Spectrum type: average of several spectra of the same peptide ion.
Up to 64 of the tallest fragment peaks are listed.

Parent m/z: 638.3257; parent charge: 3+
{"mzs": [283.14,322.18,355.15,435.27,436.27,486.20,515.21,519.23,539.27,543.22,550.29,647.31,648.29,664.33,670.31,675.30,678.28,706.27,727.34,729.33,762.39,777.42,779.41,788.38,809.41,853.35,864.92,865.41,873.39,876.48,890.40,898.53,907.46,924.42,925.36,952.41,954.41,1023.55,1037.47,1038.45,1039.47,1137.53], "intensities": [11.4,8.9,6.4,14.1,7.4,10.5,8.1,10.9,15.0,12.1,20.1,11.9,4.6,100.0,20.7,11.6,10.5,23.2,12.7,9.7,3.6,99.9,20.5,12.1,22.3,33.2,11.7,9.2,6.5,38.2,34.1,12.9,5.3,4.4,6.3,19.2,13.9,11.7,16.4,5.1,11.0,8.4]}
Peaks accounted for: y(2) at 322.18; int PQE at 355.15; y(3) at 435.27; y(3) isotope at 436.27; int PQEM at 486.20; b(5) at 539.27; int PQEMG at 543.22; y(4) at 550.29; y(5)-NH3 at 647.31; y(5) at 664.33; b(6) at 670.31; int PQEMGY at 706.27; b(7) at 727.34; y(6) at 777.42; y(14)++ at 864.92; y(14)++ isotope at 865.41; b(8)-NH3 at 873.39; y(7) at 876.48; b(8) at 890.40; y(8) at 1023.55; b(9) at 1037.47
First choice: LAPQEMGYFVLNDIFR [99%]
PTMs: none
Elemental formula: C89H133N21O24S
Residues the ladder does not order: L1-A2, P3-E5, F15-R16

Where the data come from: Taxon: Zea mays. Fragmentation was done with CID.